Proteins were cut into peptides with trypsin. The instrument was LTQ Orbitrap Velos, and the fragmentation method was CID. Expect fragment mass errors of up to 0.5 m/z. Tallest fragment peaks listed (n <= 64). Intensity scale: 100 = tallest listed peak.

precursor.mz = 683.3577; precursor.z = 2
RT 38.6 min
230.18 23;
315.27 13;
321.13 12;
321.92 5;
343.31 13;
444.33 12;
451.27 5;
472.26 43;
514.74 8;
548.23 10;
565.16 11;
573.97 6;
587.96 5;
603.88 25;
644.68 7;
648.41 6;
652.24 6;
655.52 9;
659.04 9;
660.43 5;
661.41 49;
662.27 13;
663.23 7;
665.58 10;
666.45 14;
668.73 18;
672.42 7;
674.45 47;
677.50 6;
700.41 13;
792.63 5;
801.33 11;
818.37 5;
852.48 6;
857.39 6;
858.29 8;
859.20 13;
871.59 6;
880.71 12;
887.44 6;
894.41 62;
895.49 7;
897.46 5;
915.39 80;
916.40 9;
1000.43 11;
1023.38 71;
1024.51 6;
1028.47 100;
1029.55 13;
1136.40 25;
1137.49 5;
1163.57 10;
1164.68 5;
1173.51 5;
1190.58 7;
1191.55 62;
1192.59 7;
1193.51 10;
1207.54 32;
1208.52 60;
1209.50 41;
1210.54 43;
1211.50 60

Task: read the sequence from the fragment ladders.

The precursor's neutral mass is 1364.701 Da, given m/z 683.3577 and charge 2+.

y ladder, starting at 19.018 for water plus a proton, read from the C-terminus:
y ion 451.27: +432.25 = a gap (residues unknown)
y ion 565.16: +113.89 = N
y ion 666.45: +101.29 = T
y ion 894.41: +227.96 = C(+125.05)
y ion 1023.38: +128.97 = E
Step from the last y ion to MH+: 342.33 = L/I with the terminal +229.16

b ions: N-terminus first, starting mass one proton (1.007):
b1 343.31: +342.30 = L/I with the terminal +229.16
b2 472.26: +128.95 = E
b3 700.41: +228.15 = C(+125.05)
b4 801.33: +100.92 = T
b5 915.39: +114.06 = N
b6 1028.47: +113.08 = L/I
b7 1191.55: +163.08 = Y
Final b -> MH+ less water: 156.15 = R

The peptide assignment is (+229.16)-LEC(+125.05)TNLYR, for which the calculated mass is 1364.696 Da. The ladders do not distinguish L from I.

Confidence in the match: 0.99
Peak identities:
1028.47	b6
915.39	b5
1023.38	y7
1191.55	b7
894.41	y6
674.45	precursor-H2O^2
472.26	b2
666.45	y5
1029.55	b6 M+1
343.31	b1
315.27	a1
700.41	b3
444.33	a2
321.13	y2-NH3
565.16	y4
801.33	b4
548.23	y4-NH3
1163.57	a7
916.40	b5 M+1
672.42	a3
895.49	y6 M+1
1192.59	b7 M+1
648.41	y5-H2O
887.44	a5
1024.51	y7 M+1
1173.51	b7-H2O
451.27	y3
897.46	b5-H2O